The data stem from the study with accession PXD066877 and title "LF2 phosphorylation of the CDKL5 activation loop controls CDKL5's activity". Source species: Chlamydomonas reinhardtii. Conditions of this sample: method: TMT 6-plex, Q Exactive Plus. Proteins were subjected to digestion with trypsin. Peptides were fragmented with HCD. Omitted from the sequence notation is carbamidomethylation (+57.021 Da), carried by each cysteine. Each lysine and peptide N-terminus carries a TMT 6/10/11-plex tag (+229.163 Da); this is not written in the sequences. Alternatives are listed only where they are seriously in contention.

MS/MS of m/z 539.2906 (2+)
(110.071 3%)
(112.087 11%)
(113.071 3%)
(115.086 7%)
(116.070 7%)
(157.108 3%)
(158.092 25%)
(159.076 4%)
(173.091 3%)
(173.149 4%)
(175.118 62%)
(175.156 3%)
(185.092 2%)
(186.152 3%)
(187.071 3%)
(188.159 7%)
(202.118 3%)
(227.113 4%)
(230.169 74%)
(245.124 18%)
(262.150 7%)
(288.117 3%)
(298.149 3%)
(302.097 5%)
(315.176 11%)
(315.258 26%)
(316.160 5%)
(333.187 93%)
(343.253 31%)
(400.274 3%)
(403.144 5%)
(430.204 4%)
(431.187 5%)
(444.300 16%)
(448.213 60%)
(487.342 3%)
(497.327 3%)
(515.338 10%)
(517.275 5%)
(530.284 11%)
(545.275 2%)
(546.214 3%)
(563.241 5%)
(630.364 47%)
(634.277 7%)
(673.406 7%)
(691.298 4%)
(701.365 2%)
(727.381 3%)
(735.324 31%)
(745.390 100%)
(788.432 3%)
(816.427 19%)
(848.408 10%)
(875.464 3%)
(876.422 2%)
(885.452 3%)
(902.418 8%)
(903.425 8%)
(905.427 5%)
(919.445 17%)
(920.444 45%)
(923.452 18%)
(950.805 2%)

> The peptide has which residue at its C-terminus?
Arginine [R].

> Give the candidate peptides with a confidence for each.
ITADDASR
Conf.: confident, 99%

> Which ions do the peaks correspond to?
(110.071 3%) [?]
(112.087 11%) [imm. R-NH3]
(113.071 3%) [?]
(115.086 7%) [?]
(116.070 7%) [?]
(157.108 3%) [y1-H2O]
(158.092 25%) [y1-NH3]
(159.076 4%) [internal AS]
(173.091 3%) [internal TA]
(173.149 4%) [?]
(175.118 62%) [y1]
(175.156 3%) [?]
(185.092 2%) [?]
(186.152 3%) [?]
(187.071 3%) [internal AD]
(188.159 7%) [?]
(202.118 3%) [?]
(227.113 4%) [?]
(230.169 74%) [intact tag]
(245.124 18%) [y2-NH3]
(262.150 7%) [y2]
(288.117 3%) [internal TAD]
(298.149 3%) [?]
(302.097 5%) [internal ADD]
(315.176 11%) [y3-H2O]
(315.258 26%) [a1]
(316.160 5%) [y3-NH3]
(333.187 93%) [y3]
(343.253 31%) [b1]
(400.274 3%) [?]
(403.144 5%) [internal TADD]
(430.204 4%) [y4-H2O]
(431.187 5%) [y4-NH3]
(444.300 16%) [b2]
(448.213 60%) [y4]
(487.342 3%) [a3]
(497.327 3%) [b3-H2O]
(515.338 10%) [b3]
(517.275 5%) [?]
(530.284 11%) [prec-H2O++]
(545.275 2%) [?]
(546.214 3%) [y5-NH3]
(563.241 5%) [y5]
(630.364 47%) [b4]
(634.277 7%) [y6]
(673.406 7%) [?]
(691.298 4%) [?]
(701.365 2%) [?]
(727.381 3%) [b5-H2O]
(735.324 31%) [y7]
(745.390 100%) [b5]
(788.432 3%) [a6]
(816.427 19%) [b6]
(848.408 10%) [?]
(875.464 3%) [?]
(876.422 2%) [?]
(885.452 3%) [b7-H2O]
(902.418 8%) [?]
(903.425 8%) [?]
(905.427 5%) [?]
(919.445 17%) [?]
(920.444 45%) [?]
(923.452 18%) [?]
(950.805 2%) [?]

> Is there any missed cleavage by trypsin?
Missed cleavages: none.

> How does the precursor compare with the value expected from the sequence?
The calculated m/z comes out at 539.2905, for an error of +0.1 ppm.

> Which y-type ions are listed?
y1, y2, y3, y4, y5, y6 and y7.